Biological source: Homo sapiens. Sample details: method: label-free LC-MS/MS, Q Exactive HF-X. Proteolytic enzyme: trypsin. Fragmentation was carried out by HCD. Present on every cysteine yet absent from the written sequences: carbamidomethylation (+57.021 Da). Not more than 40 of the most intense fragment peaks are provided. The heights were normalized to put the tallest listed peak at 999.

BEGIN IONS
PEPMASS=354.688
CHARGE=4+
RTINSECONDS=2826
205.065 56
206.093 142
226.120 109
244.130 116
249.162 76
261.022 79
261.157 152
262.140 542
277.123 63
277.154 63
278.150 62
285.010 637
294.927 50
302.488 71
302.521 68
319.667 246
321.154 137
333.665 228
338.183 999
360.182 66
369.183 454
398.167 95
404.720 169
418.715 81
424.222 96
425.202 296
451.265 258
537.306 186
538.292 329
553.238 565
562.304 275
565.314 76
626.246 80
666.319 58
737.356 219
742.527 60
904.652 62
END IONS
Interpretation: GDKDHIAVELYR
P(correct): 0.99
Mods: none | Monoisotopic mass: 1414.7205 Da | Backbone bonds with an ion: 6 of 11 | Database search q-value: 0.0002 | Protein's organism: Homo sapiens | Order not fixed by the main ion series: G1-H5, Y11-R12
Assigned peaks: y_2 at 338.183, y_3 at 451.265, b_5 at 553.238, b_5 2+ at 277.123, b_6 at 666.319, b_6 2+ at 333.665, b_7 at 737.356, b_7 2+ at 369.183, b_8 2+ at 418.715, b_10 3+ at 360.182, y_2-NH3 at 321.154, y_4-H2O at 562.304, b_4-H2O at 398.167, DK internal at 244.130, LY-CO internal at 249.162, LY internal at 277.154